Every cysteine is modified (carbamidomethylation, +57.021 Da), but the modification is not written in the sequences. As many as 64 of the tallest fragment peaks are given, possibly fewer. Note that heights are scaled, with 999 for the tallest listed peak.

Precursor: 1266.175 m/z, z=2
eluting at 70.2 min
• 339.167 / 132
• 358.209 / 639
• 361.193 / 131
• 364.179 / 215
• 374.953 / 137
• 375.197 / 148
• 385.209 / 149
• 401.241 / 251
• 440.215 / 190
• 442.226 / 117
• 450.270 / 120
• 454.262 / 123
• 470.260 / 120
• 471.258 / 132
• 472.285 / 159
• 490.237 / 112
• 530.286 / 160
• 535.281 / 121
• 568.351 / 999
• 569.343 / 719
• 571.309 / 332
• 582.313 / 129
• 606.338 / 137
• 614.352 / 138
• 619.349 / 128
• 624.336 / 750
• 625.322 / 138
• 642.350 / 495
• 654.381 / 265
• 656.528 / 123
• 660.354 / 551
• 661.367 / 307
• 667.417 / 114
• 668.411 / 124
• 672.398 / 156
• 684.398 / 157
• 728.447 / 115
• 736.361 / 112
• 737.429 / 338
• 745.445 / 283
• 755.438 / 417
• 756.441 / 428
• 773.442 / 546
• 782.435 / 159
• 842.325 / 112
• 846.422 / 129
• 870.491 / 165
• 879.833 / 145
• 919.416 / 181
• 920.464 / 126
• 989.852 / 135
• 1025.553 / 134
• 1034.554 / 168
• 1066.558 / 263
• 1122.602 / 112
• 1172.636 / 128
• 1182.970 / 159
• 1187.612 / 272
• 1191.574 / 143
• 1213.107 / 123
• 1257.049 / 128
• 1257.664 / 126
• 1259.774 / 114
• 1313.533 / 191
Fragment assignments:
358.209  y3 +PNK
568.351  y5 +PI
667.417  y6 +V
782.435  y7 +D
1122.602  y20++
401.241  b4
660.354  b7 +STA
773.442  b8 +L
870.491  b9 +P
454.262  y4-NH3
470.260  b5-H2O
571.309  b6-H2O
642.350  b7-H2O
755.438  b8-H2O
745.445  a8
1257.664  precursor-NH3++
440.215  internal QDVP
First choice: TSVLSTALPYFDLVNQDVPIPNK (probable, 90%)
PTMs: none | Elemental formula: C116H183N27O36 | Matched intensity: 39% | Protein: DBH-like monooxygenase protein 1 (MOXD1, Q6UVY6) | Position in protein: 177-199 | Organism: Homo sapiens

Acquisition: The sample under study is from Homo sapiens. Sample conditions: strain: FreeStyle 293-F; material: cells; treatment: vehicle (DMSO); time: 10 min. Protein digestion was performed with trypsin.